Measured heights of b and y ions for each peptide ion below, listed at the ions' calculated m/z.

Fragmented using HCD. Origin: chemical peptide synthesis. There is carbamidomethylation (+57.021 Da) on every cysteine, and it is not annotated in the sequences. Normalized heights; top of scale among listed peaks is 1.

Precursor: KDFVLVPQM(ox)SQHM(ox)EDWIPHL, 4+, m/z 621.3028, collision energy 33
132.102 [0.060] y1
244.129 [0.151] b2
269.161 [0.279] y2
302.179 [0.008] b5++
366.214 [1.000] y3
391.198 [0.057] b3
455.227 [0.008] y7++
479.298 [0.038] y4
490.266 [0.221] b4
528.745 [0.013] y8++
561.913 [0.009] y13+++
594.264 [0.346] y14+++
597.274 [0.022] y9++
603.350 [0.776] b5
627.287 [0.011] y15+++
661.303 [0.010] y10++
665.377 [0.039] y5
702.419 [0.291] b6
704.819 [0.034] y11++
778.337 [0.056] y12++
780.404 [0.023] y6
842.366 [0.021] y13++
890.893 [0.116] y14++
909.446 [0.020] y7
927.530 [0.011] b8
1056.482 [0.008] y8

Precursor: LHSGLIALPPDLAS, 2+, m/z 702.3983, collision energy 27
106.050 [0.008] y1
177.087 [0.049] y2
251.150 [0.026] b2
290.171 [0.009] y3
338.182 [0.008] b3
346.708 [0.003] b7++
403.250 [0.015] b8++
405.198 [0.001] y4
451.777 [0.026] b9++
500.303 [0.004] b10++
502.251 [0.047] y5
508.288 [0.057] b5
557.816 [0.252] b11++
599.304 [1.000] y6
614.358 [0.095] b12++
621.372 [0.074] b6
649.877 [0.047] b13++
692.409 [0.243] b7
712.388 [0.033] y7
783.425 [0.007] y8
805.493 [0.769] b8
896.509 [0.002] y9
902.546 [0.033] b9
1114.625 [0.065] b11
1227.710 [0.026] b12
1298.747 [0.002] b13

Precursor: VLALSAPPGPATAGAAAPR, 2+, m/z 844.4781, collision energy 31
175.119 [0.037] y1
213.160 [0.109] b2
284.197 [0.187] b3
397.281 [0.046] b4
441.743 [0.018] y10++
484.313 [0.021] b5
518.780 [0.055] y12++
555.350 [0.052] b6
567.307 [1.000] y13++
602.825 [0.019] y14++
714.389 [0.020] y8
882.479 [0.037] y10
939.501 [0.051] y11
1036.553 [0.132] y12
1133.606 [0.691] y13
1204.643 [0.064] y14
1291.675 [0.099] y15
1404.759 [0.020] y16

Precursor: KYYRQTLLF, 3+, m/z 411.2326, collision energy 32
166.086 [1.000] y1
279.170 [0.061] y2
420.722 [0.176] b6++
477.264 [0.107] b7++
611.330 [0.070] b4
739.389 [0.051] b5
840.436 [0.109] b6
953.520 [0.166] b7

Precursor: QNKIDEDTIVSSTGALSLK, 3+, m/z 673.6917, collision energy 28
147.113 [0.029] y1
260.197 [0.021] y2
347.229 [0.073] y3
422.196 [0.019] b7++
472.720 [0.193] b8++
481.779 [0.031] y10++
529.262 [0.111] b9++
531.350 [0.026] y5
578.796 [0.057] b10++
588.372 [0.222] y6
599.315 [0.019] b5
622.312 [0.020] b11++
689.419 [0.182] y7
776.451 [0.353] y8
843.384 [0.055] b7
863.483 [1.000] y9
944.432 [0.258] b8
962.552 [0.592] y10
1057.516 [0.182] b9

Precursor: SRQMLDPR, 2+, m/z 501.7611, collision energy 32
175.119 [0.070] y1
244.140 [0.015] b2
272.172 [1.000] y2
372.199 [0.007] b3
616.324 [0.008] b5
731.350 [0.812] b6
759.382 [0.003] y6

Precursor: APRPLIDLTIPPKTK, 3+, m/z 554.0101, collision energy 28
147.113 [0.086] y1
169.097 [0.018] b2
268.171 [0.015] b5++
285.684 [0.201] y5++
342.226 [0.038] y6++
382.227 [0.121] b7++
438.769 [0.060] b8++
449.292 [0.020] y8++
473.308 [0.070] y4
489.293 [0.181] b9++
535.335 [0.026] b5
570.361 [1.000] y5
648.419 [0.065] b6
683.445 [0.118] y6
763.446 [0.238] b7
784.493 [0.106] y7
876.530 [0.128] b8
977.578 [0.195] b9
1090.662 [0.054] b10

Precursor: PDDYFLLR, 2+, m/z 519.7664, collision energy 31
175.119 [0.351] y1
213.087 [0.329] b2
288.203 [0.113] y2
328.114 [0.363] b3
401.287 [0.212] y3
471.240 [0.031] y7++
491.177 [0.054] b4
548.355 [0.449] y4
711.419 [0.382] y5
826.446 [0.647] y6
941.473 [1.000] y7

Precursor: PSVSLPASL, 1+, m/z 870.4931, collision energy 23
185.092 [0.012] b2
219.134 [0.009] y2
284.160 [0.052] b3
290.171 [0.005] y3
371.193 [0.107] b4
387.224 [1.000] y4
484.277 [0.810] b5
500.308 [0.133] y5
581.329 [0.063] b6
587.340 [0.078] y6
652.366 [0.126] b7
686.408 [0.026] y7
739.398 [0.186] b8
773.440 [0.006] y8